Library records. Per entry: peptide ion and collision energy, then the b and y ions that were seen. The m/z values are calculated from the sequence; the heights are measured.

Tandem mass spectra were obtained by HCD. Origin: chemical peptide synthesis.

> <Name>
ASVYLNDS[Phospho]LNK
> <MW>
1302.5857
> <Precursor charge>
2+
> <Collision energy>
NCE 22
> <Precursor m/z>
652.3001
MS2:
147.113 (19) "y_1"; 159.076 (15) "b_2"; 258.145 (16) "b_3"; 261.156 (13) "y_2"
421.208 (14) "b_4"; 523.731 (24) "y_8++"; 534.292 (23) "b_5"; 573.266 (45) "y_9++"
770.308 (89) "y_6"; 883.392 (95) "y_7"; 1046.455 (100) "y_8"; 1145.524 (22) "y_9"

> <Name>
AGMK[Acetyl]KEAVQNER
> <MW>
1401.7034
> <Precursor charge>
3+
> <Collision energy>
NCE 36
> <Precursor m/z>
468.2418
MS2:
129.066 (16) "b_2"; 175.119 (35) "y_1"; 260.106 (2) "b_3"; 304.162 (10) "y_2"
344.178 (4) "b_6++"; 418.204 (52) "y_3"; 430.212 (10) "b_4"; 487.257 (14) "y_8++"
546.263 (100) "y_4"; 558.307 (4) "b_5"; 572.309 (20) "y_9++"; 637.830 (4) "y_10++"
645.331 (36) "y_5"; 666.340 (6) "y_11++"; 687.349 (23) "b_6"; 716.369 (50) "y_6"
758.387 (19) "b_7"; 845.411 (72) "y_7"; 857.455 (2) "b_8"; 973.506 (36) "y_8"
1143.612 (4) "y_9"

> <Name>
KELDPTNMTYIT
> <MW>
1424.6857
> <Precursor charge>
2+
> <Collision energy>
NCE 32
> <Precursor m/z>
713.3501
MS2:
120.066 (21) "y_1"; 233.150 (33) "y_2"; 371.229 (11) "b_3"; 465.223 (10) "b_8++"
486.256 (42) "b_4"; 515.747 (19) "b_9++"; 597.279 (10) "b_10++"; 684.356 (15) "b_6"
798.399 (33) "b_7"; 929.440 (27) "b_8"; 1030.487 (61) "b_9"; 1193.551 (100) "b_10"

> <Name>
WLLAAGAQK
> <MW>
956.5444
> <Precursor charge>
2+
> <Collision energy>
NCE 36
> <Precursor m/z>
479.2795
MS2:
147.113 (14) "y_1"; 275.171 (29) "y_2"; 300.171 (36) "b_2"; 346.208 (17) "y_3"
403.230 (41) "y_4"; 413.255 (5) "b_3"; 474.267 (57) "y_5"; 484.292 (2) "b_4"
545.304 (67) "y_6"; 658.388 (100) "y_7"; 771.472 (35) "y_8"

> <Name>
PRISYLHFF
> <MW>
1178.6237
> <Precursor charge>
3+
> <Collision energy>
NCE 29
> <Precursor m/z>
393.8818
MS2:
127.584 (3) "b_2++"; 166.086 (21) "y_1"; 184.126 (3) "b_3++"; 227.642 (11) "b_4++"
254.161 (53) "b_2"; 309.174 (1) "b_5++"; 313.155 (16) "y_2"; 365.716 (1) "b_6++"
367.245 (8) "b_3"; 434.245 (17) "b_7++"; 450.214 (20) "y_3"; 454.277 (38) "b_4"
541.793 (5) "y_8++"; 563.298 (12) "y_4"; 617.341 (31) "b_5"; 726.361 (5) "y_5"
730.425 (100) "b_6"; 813.393 (3) "y_6"; 867.484 (4) "b_7"

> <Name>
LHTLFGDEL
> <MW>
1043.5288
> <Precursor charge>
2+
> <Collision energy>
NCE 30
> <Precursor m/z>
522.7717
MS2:
132.102 (100) "y_1"; 251.150 (37) "b_2"; 261.145 (5) "y_2"; 352.198 (34) "b_3"
457.224 (7) "b_8++"; 465.282 (20) "b_4"; 612.350 (37) "b_5"; 669.372 (16) "b_6"
784.399 (64) "b_7"; 913.441 (64) "b_8"